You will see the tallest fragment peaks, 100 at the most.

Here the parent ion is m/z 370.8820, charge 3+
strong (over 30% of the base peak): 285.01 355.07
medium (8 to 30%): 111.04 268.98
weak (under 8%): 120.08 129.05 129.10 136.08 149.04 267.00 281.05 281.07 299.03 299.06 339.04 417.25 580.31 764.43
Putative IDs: {"FAKAIYERL": "good, 90%"}
Elemental formula: C53H83N13O13
Source protein: Unconventional myosin-Id (MYO1D, O94832)
Protein's organism: Homo sapiens
Order not shown by the fragments: F1-K3, A4-I5, E7-L9
Annotated peaks: imm F at 120.08 | imm Y at 136.08 | y3 at 417.25 | y4 at 580.31 | y6 at 764.43

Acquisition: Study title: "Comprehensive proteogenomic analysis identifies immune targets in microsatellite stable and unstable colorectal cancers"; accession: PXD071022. Taxon: Homo sapiens. Sample details: material: primary tumor tissue (colon); clinical group: colorectal adenocarcinoma; extract: HLA class I peptides (W6/32 immunoprecipitation). Prep note: protease digestion skipped. Run on Orbitrap Ascend.